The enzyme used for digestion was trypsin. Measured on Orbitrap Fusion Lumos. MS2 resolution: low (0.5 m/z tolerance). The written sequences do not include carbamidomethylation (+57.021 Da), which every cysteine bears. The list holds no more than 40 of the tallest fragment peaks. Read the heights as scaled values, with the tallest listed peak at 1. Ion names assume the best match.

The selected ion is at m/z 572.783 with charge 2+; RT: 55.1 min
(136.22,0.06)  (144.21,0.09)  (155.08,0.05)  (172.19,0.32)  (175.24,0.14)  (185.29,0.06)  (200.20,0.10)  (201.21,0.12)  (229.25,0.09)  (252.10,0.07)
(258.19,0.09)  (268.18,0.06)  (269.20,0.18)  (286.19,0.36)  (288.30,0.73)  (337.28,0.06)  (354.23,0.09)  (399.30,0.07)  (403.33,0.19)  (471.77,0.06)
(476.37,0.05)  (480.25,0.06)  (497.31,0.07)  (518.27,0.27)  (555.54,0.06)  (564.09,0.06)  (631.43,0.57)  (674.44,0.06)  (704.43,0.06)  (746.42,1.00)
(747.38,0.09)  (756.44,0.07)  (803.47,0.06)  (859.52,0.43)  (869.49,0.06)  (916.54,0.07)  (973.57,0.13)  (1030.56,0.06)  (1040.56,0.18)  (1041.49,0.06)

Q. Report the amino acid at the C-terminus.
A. R (arginine).

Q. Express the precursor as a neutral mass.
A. The value is 1143.551 Da, the product of (m/z − 1.00728) and 2.

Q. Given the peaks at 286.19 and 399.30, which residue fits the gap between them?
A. Spacing 113.11 -> leucine or isoleucine (L/I), residue mass 113.08.

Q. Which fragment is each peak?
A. 144.21 -> a2 | 155.08 -> b2-17 | 172.19 -> b2 | 175.24 -> y1 | 258.19 -> a3 | 268.18 -> b3-18 | 269.20 -> b3-17 | 286.19 -> b3 | 288.30 -> y2 | 399.30 -> b4 | 403.33 -> y3 | 497.31 -> b5-17 | 518.27 -> y4 | 564.09 -> precursor-18(2+) | 631.43 -> y5 | 746.42 -> y6 | 747.38 -> y6 M+1 | 859.52 -> y7 | 973.57 -> y8 | 1030.56 -> y9

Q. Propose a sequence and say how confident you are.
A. NGNIDLDDLR - 0.99

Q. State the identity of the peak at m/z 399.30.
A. Peak at m/z 399.30, assigned b4: the first 4 residues (NGNI), charge 1+.

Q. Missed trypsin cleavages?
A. The peptide contains none.